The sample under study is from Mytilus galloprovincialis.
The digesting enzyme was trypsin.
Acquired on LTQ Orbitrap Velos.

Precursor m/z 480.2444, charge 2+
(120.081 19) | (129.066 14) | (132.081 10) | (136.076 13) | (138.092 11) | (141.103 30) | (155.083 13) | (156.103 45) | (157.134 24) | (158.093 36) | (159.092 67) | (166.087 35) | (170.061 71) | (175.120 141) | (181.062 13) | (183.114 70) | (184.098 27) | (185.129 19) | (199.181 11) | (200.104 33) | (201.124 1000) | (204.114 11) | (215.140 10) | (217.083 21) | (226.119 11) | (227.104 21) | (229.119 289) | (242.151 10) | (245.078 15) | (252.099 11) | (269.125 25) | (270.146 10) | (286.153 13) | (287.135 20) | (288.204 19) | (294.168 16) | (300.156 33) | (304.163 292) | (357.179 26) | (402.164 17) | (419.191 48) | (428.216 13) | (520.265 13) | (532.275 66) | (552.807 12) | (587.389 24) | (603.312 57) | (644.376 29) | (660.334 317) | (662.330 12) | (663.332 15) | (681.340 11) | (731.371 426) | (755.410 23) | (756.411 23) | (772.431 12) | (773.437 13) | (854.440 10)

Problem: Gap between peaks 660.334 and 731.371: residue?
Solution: A residue mass of 71.037, that of alanine (A), matches the observed gap of 71.037.

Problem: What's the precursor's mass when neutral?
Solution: Applying (m/z − 1.00728) × 2 yields 958.474 Da.

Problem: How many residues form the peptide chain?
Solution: 9 residues long.

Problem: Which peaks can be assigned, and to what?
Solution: 175.12 is y1 +R, 304.16 is y2 +E, 419.19 is y3 +D, 532.28 is y4 +L, 603.31 is y5 +A, 660.33 is y6 +G, 731.37 is y7 +A, 229.12 is b2 +DL, 300.16 is b3 +A, 357.18 is b4 +G, 428.22 is b5 +A, 158.09 is y1-17, 286.15 is y2-18, 287.14 is y2-17, 402.16 is y3-17, 201.12 is a2, 129.07 is AG internal, 157.13 is LA-28 internal, 185.13 is LA internal, 200.10 is AGA internal, 217.08 is DE-28 internal, 242.15 is LAG internal, 245.08 is DE internal

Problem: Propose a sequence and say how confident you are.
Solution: DLAGALDER (firm, 99%)

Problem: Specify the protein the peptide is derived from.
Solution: Adp-ribosylation 8a factor-like protein (AM593_00674, A0A3L5TUJ7), residues 133 to 141 (other genes whose proteins hold it: 1).